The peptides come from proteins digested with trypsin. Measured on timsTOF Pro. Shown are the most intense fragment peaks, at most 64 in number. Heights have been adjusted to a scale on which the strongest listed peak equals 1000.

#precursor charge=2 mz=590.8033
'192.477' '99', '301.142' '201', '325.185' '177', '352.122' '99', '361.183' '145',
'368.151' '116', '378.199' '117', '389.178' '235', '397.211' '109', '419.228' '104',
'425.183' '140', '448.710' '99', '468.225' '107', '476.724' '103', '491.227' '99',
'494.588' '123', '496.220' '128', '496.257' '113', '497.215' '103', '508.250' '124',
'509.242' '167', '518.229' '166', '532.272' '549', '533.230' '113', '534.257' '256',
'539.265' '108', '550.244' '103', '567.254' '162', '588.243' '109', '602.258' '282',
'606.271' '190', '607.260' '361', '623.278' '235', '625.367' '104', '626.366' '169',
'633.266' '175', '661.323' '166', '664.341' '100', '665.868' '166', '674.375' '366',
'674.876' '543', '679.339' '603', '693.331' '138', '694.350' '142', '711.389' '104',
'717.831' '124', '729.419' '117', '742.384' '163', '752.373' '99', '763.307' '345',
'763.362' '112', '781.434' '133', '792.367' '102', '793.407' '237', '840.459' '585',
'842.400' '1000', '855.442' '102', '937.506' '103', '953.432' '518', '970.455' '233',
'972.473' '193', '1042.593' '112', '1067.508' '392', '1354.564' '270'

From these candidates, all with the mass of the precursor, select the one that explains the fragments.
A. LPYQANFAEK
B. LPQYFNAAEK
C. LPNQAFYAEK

B, namely LPQYFNAAEK. Matched fragment ions of the b and y series: 4 for A, 6 for B and 4 for C.

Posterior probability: 0.99
Marked peaks: 842.400 = y7, 679.339 = y6, 532.272 = y5, 953.432 = y8-NH3, 1067.508 = y9, 534.257 = y9²⁺, 389.178 = PQY internal, 970.455 = y8, 661.323 = y6-H2O, 476.724 = y8-H2O²⁺